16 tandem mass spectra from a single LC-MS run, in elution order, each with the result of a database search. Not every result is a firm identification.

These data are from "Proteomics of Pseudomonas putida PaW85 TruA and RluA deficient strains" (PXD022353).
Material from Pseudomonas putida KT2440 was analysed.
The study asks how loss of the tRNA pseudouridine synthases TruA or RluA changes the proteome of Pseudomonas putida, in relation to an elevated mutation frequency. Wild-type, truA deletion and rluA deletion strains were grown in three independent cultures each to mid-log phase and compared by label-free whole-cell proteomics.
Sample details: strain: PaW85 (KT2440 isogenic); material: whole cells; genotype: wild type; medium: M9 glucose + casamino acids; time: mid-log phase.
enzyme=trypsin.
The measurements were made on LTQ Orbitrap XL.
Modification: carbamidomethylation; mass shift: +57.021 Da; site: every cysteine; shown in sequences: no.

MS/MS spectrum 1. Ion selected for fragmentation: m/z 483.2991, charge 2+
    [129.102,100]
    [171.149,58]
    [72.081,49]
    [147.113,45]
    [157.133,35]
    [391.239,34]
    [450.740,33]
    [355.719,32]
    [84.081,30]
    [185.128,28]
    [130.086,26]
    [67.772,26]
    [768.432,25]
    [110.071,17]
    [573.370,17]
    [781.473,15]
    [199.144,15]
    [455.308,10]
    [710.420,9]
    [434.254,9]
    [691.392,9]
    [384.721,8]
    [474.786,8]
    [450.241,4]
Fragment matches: {"147.113": "y1 +K", "573.370": "y6", "710.420": "y7 +H", "355.719": "y7^2", "781.473": "y8 +A", "391.239": "y8^2", "185.128": "b2 +AL", "691.392": "b8", "129.102": "y1-H2O", "130.086": "y1-NH3", "157.133": "a2", "474.786": "parent-NH3^2", "72.081": "immonium V", "84.081": "immonium K-NH3", "110.071": "immonium H"}
Likeliest peptide: ALAHAAGVKK [99%]
Mods: none | Source protein: Cys-tRNA(Pro)/Cys-tRNA(Cys) deacylase (ybaK, Q88NX6) | Precursor neutral mass: 964.584 Da | Residues the ladder does not order: A1-L2, A5-V8

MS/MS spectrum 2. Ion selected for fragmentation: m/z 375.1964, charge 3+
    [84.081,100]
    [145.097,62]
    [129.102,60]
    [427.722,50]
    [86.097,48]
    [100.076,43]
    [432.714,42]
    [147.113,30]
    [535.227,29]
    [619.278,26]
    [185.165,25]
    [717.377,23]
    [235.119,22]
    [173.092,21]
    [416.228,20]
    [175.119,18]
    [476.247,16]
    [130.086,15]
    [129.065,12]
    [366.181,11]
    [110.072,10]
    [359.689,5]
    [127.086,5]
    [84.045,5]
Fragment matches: {"147.113": "y1 +K", "145.097": "y3^2 +AA", "717.377": "y7", "427.722": "y8^2 +H", "476.247": "y9^2 +P", "173.092": "b2 +AT", "129.102": "y1-H2O", "130.086": "y1-NH3", "84.045": "immonium E-H2O", "84.081": "immonium K-NH3", "86.097": "immonium L/I", "110.072": "immonium H"}
Likeliest peptide: ATPHGEIEAAK [99%]
Mods: none | Source protein: Histidine/lysine/arginine/ornithine transport system permease protein HisM (hisM, Q88EH9) | Precursor neutral mass: 1122.567 Da | Residues the ladder does not order: A1-T2, G5-E8

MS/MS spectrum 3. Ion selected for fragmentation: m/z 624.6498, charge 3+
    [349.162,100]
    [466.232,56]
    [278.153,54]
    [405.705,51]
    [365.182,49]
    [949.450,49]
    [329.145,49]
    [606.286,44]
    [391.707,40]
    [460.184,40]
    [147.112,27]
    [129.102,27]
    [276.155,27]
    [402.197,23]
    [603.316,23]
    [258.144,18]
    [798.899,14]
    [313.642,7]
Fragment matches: {"147.112": "y1 +K", "276.155": "y2 +E", "949.450": "y10", "313.642": "b6^2", "349.162": "b7^2 +A", "405.705": "b8^2 +I", "798.899": "b17^2", "129.102": "y1-H2O", "258.144": "y2-H2O", "466.232": "y10-H2O^2", "603.316": "parent-CH4SO^3"}
Likeliest peptide: RM(+15.99)GHAGAIISGGKGTADEK [90%]
Mods: oxidation on M2 | Source protein: Succinate--CoA ligase [ADP-forming] subunit alpha (sucD, Q88FB3) | Precursor neutral mass: 1870.928 Da | Residues the ladder does not order: R1-G6, S10-D17

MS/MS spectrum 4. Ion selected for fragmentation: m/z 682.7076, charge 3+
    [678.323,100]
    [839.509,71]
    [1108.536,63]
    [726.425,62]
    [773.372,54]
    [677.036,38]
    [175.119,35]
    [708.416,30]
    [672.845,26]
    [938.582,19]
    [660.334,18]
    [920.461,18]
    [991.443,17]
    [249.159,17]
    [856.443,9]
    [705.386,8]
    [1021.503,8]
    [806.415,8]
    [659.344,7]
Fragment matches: {"175.119": "y1 +R", "678.323": "y6", "806.415": "y7 +K", "920.461": "y8 +N", "1021.503": "y9 +T", "1108.536": "y10 +S", "726.425": "b8", "839.509": "b9 +I", "938.582": "b10 +V", "708.416": "b8-H2O", "677.036": "parent-NH3^3"}
Likeliest peptide: VRGGLGVSIVSTNKGVMTDR [90%]
Mods: none | Source protein: Small ribosomal subunit protein uS8 (rpsH, Q88QM1) | Precursor neutral mass: 2045.101 Da | Residues the ladder does not order: V1-S8, G15-D19

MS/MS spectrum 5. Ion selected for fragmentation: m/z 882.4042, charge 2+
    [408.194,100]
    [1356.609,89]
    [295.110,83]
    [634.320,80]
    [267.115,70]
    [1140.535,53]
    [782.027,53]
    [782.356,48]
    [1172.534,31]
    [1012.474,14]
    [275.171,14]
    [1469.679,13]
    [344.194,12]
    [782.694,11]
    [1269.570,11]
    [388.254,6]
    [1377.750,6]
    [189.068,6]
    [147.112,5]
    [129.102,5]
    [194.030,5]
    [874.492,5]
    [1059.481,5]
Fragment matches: {"147.112": "y1 +K", "634.320": "y6", "1012.474": "y9 +TNY", "1140.535": "y11 +GA", "1269.570": "y12 +E", "1356.609": "y13 +S", "1469.679": "y14 +I", "295.110": "b2 +M(+15.99)F", "408.194": "b3 +I", "129.102": "y1-H2O", "344.194": "b3-CH4SO", "267.115": "a2"}
Likeliest peptide: M(+15.99)FISEGATNYPSMTAK [90%]
Mods: oxidation on M1 | Source protein: Ketol-acid reductoisomerase (NADP(+)) (ilvC, Q88DZ0) | Precursor neutral mass: 1762.794 Da | Residues the ladder does not order: M1-F2, G6-A7, T8-Y10, P11-A15

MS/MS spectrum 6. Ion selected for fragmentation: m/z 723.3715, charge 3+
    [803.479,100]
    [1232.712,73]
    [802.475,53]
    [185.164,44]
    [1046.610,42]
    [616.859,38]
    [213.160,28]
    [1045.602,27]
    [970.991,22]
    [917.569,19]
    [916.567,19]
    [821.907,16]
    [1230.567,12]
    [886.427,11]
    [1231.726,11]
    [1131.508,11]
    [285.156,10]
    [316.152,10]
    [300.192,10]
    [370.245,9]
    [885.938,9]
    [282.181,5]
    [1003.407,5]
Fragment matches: {"1003.407": "y9", "1131.508": "y10 +K", "1230.567": "y11 +V", "821.907": "y15^2", "885.938": "y16^2 +Q", "970.991": "y18^2 +GL", "285.156": "b4"}
Likeliest peptide: GGIGLQDAIIVKDNNGQEGNR [90%]
Mods: none | Source protein: Outer membrane ferric siderophore receptor (PP_0267, Q88R67) | Precursor neutral mass: 2167.093 Da | Residues the ladder does not order: G1-I3, D7-I10, D13-R21

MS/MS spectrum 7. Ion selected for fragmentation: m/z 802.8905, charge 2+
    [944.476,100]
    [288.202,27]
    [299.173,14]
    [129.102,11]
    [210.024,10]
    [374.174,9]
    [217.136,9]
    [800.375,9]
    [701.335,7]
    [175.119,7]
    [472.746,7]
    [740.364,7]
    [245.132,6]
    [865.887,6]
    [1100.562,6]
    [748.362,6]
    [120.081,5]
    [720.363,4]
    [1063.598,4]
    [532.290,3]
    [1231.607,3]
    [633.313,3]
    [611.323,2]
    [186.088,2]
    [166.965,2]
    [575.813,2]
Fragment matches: {"175.119": "y1 +R", "748.362": "y8", "944.476": "y10 +PV", "472.746": "y10^2", "1100.562": "y12 +GV", "1231.607": "y13 +M", "245.132": "b2 +ML", "374.174": "b3 +E", "217.136": "a2", "186.088": "internal GAG"}
Likeliest peptide: MLEMGVPVGAGTDATR [90%]
Mods: none | Source protein: Amidohydrolase 3 domain-containing protein (PP_5252, Q88CC9) | Precursor neutral mass: 1603.766 Da | Residues the ladder does not order: M1-L2, G5-V6, P7-V8, G9-T15

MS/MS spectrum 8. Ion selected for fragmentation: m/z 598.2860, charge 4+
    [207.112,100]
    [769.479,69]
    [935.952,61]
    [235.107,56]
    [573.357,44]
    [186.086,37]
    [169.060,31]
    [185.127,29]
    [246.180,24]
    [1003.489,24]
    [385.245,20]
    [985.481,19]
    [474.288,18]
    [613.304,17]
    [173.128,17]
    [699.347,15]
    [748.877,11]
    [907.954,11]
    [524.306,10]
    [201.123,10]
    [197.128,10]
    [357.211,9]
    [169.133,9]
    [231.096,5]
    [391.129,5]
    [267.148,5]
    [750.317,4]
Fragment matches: {"246.180": "y2 +VK", "474.288": "y4 +VE", "573.357": "y5 +V", "769.479": "y7 +PV", "385.245": "y7^2", "524.306": "y9^2 +FM", "907.954": "y16^2", "186.086": "b2 +GQ", "357.211": "y3-H2O", "169.060": "b2-NH3", "169.133": "internal PV-CO", "197.128": "internal PV", "231.096": "internal TE", "391.129": "internal CTE"}
Likeliest peptide: GQCTELCGKDHGFMPVVVEVK [90%]
Mods: only the fixed ones | Source protein: Cytochrome c oxidase subunit 2 (PP_0103, Q88RM6) | Precursor neutral mass: 2389.115 Da | Residues the ladder does not order: G1-Q2, C3-E5, L6-G12, F13-M14, P15-V16, V18-E19, V20-K21

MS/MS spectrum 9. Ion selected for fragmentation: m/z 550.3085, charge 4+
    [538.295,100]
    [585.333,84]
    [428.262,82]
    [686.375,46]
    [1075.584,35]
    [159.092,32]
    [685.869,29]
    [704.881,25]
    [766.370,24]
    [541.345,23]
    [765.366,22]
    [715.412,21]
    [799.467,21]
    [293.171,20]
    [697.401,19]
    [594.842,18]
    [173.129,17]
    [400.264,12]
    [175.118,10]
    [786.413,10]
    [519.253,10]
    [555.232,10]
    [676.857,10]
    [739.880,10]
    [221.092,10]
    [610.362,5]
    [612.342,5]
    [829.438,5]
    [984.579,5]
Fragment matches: {"175.118": "y1 +R", "585.333": "y5", "293.171": "y5^2", "686.375": "y6 +T", "799.467": "y7 +L", "984.579": "y9 +GK", "685.869": "y12^2 +EEQ", "829.438": "y15^2 +SSI", "428.262": "b4", "541.345": "b5 +L", "715.412": "b7 +SS", "612.342": "y11-H2O^2", "676.857": "y12-H2O^2", "610.362": "b6-H2O", "697.401": "b7-H2O", "400.264": "a4"}
Likeliest peptide: RASILSSIEEQGKLTPELAR [90%]
Mods: none | Source protein: Transcriptional accessory protein (yhgF, Q88R88) | Precursor neutral mass: 2197.205 Da | Residues the ladder does not order: R1-I4, E9-Q11, G12-K13, P16-A19

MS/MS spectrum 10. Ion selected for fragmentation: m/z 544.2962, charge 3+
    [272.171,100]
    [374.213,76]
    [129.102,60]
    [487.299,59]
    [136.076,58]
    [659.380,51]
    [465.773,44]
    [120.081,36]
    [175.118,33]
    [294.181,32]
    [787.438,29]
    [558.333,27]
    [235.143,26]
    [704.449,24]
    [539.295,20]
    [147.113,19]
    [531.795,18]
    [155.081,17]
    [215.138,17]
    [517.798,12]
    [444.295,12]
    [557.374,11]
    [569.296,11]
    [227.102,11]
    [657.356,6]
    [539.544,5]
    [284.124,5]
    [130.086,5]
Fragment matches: {"175.118": "y1 +R", "374.213": "y4 +GAA", "487.299": "y5 +L", "558.333": "y6 +A", "659.380": "y7 +T", "787.438": "y8 +Q", "284.124": "b3-H2O"}
Likeliest peptide: ETASQLTLQTALGAAR [90%]
Mods: none | Source protein: Pyrroline-5-carboxylate reductase (proI, Q88CT5) | Precursor neutral mass: 1629.867 Da | Residues the ladder does not order: E1-L8, G13-A15

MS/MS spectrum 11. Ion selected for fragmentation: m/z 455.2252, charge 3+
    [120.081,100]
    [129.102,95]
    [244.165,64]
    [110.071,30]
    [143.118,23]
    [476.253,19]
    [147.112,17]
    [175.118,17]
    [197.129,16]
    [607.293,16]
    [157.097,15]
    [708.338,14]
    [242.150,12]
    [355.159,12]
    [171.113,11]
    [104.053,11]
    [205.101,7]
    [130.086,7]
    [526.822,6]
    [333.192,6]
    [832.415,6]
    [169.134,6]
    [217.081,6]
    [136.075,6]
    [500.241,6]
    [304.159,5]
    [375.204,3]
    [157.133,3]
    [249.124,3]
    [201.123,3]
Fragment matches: {"147.112": "y1 +K", "244.165": "y2 +P", "375.204": "y3 +M", "476.253": "y4 +T", "607.293": "y5 +M", "708.338": "y6 +T", "242.150": "b3 +AGL", "129.102": "y1-H2O", "130.086": "y1-NH3", "104.053": "immonium M"}
Likeliest peptide: AGLADDLTMTMPK [99%]
Mods: none | Source protein: serine-type D-Ala-D-Ala carboxypeptidase (dacA, Q88DM2) | Precursor neutral mass: 1362.654 Da | Residues the ladder does not order: A1-L3, A4-L7

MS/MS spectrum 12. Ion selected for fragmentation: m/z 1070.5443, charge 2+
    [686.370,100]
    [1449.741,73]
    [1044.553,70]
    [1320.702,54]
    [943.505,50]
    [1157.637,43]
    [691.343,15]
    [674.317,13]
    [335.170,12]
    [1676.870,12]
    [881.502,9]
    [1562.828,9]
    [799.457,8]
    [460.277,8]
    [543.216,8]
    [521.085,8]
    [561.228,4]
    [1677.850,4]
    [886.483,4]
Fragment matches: {"460.277": "y4", "686.370": "y6 +PE", "799.457": "y7 +L", "886.483": "y8 +S", "943.505": "y9 +G", "1044.553": "y10 +T", "1157.637": "y11 +L", "1320.702": "y12 +Y", "1449.741": "y13 +E", "1562.828": "y14 +I", "1676.870": "y15 +N", "691.343": "b7", "561.228": "b6-NH3", "674.317": "b7-NH3"}
Likeliest peptide: AAGYTNIEYLTGSLPEAELK [50%]; AAGYTNIEYLTGSIPEAELK [50%]
Mass alone cannot separate the I and L versions.
Precursor neutral mass: 2139.074 Da

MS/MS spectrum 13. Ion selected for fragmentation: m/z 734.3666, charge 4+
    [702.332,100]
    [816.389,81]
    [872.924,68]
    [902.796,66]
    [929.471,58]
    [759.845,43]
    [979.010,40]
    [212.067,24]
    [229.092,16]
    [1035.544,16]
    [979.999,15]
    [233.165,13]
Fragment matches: {"702.332": "y11^2", "759.845": "y12^2 +D", "816.389": "y13^2 +I", "872.924": "y14^2 +L", "929.471": "y15^2 +L", "979.010": "y16^2 +V", "1035.544": "y17^2 +I", "902.796": "y22^3", "229.092": "b2 +NN", "212.067": "b2-NH3"}
Likeliest peptide: NNPECHLIVLLIDERPEEVTEMQR [90%]
Mods: only the fixed ones | Source protein: Transcription termination factor Rho (rho, Q88CG7) | Precursor neutral mass: 2933.437 Da | Residues the ladder does not order: P3-L7, E14-R24

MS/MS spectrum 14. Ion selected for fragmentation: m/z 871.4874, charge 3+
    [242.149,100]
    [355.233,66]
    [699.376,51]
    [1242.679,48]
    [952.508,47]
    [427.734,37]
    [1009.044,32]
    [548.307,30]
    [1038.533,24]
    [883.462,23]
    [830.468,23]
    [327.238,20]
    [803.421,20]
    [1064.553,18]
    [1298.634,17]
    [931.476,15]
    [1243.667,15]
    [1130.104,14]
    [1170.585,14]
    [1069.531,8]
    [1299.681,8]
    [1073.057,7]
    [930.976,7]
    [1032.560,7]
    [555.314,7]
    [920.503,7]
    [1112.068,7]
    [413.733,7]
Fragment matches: {"830.468": "y7", "1242.679": "y11", "803.421": "y14^2 +PEH", "952.508": "y17^2 +ANL", "1009.044": "y18^2 +L", "1073.057": "y19^2 +Q", "242.149": "b3 +AGL", "355.233": "b4 +L", "920.503": "y17-CH4SO^2", "1064.553": "y19-NH3^2", "327.238": "a4"}
Likeliest peptide: AGLLIQLANLPEHPESVPINM(+15.99)LVK [90%]
Mods: oxidation on M21 | Source protein: Biotin synthase (bioB, Q88QX2) | Precursor neutral mass: 2611.440 Da | Residues the ladder does not order: A1-L3, A8-L10, P11-H13, P14-V17, P18-K24

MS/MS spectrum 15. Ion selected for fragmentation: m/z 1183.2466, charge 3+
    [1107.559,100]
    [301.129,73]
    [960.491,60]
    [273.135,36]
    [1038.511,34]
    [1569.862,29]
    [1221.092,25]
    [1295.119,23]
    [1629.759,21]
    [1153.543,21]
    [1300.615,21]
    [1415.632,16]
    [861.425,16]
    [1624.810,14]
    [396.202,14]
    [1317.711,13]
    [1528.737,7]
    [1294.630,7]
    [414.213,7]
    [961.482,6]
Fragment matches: {"1153.543": "y10", "1300.615": "y11 +F", "1415.632": "y12 +D", "1528.737": "y13 +L", "1629.759": "y14 +T", "1221.092": "y22^2", "1294.630": "y23^2 +F", "301.129": "b2 +HY", "414.213": "b3 +L", "861.425": "b7", "960.491": "b8 +V", "1107.559": "b9 +F", "396.202": "b3-H2O", "273.135": "a2"}
Likeliest peptide: HYLGLNYVFPIASDQSLTLDFNGYKSDIDNK [90%]
Mods: none | Precursor neutral mass: 3546.718 Da | Residues the ladder does not order: H1-Y2, G4-Y7, P10-L17, N22-K31

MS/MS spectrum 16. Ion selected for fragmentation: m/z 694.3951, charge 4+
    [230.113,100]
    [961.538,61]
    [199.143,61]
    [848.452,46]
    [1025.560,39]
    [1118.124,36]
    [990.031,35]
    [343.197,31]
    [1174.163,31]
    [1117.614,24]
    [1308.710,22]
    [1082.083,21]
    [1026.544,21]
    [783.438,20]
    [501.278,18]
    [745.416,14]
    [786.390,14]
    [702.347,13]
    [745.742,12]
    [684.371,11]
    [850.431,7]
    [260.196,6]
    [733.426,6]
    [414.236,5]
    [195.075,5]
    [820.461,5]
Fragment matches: {"260.196": "y2 +IK", "733.426": "y6", "848.452": "y7 +D", "961.538": "y8 +L", "1308.710": "y11 +SFI", "990.031": "y16^2", "1025.560": "y17^2 +A", "1082.083": "y18^2 +L", "1117.614": "y19^2 +A", "745.416": "y19^3", "1174.163": "y20^2 +L", "199.143": "b2 +VV", "230.113": "internal TQ", "343.197": "internal TQL", "414.236": "internal TQLA", "1118.124": "y19^2 13C"}
Likeliest peptide: VVTQLALAWQDKLSFILDDKMVIK [90%]
Mods: none | Source protein: Recombination-associated protein RdgC (rdgC, Q88M72) | Precursor neutral mass: 2773.551 Da | Residues the ladder does not order: T3-Q4, W9-L13, S14-I16, D19-V22, I23-K24